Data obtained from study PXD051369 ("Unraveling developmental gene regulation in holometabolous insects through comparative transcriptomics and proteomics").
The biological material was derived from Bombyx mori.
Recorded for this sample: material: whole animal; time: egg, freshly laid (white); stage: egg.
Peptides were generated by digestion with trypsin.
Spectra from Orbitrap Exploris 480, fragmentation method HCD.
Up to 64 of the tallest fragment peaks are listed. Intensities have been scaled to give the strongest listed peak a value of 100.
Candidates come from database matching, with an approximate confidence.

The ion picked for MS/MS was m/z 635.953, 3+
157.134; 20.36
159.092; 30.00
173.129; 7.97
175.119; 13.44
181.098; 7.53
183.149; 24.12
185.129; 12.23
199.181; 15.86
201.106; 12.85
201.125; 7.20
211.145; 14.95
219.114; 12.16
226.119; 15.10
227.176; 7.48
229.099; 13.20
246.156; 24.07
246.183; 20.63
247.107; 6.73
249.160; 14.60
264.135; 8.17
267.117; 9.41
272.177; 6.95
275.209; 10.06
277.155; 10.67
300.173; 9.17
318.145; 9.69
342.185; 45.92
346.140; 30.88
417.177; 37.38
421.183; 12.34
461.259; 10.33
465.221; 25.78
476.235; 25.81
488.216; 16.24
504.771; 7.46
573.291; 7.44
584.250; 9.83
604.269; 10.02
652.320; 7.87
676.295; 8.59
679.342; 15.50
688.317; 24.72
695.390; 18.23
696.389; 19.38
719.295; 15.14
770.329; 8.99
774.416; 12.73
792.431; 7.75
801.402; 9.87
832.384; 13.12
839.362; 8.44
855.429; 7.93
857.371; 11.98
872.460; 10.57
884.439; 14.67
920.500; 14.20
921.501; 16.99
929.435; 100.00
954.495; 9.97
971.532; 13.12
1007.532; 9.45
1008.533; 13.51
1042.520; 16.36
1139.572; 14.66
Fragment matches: 159.092 is Imm-W, 246.183 is y2, 476.235 is y4, 573.291 is b5, 676.295 is y5-H2O, 688.317 is b6, 801.402 is b7, 839.362 is y6-H2O, 857.371 is y6, 884.439 is b8-H2O
Proposed peptides:
  KITDDDLTM(+15.99)YW(+31.99)DDVK (0.40)
Observed mass: 1904.837 Da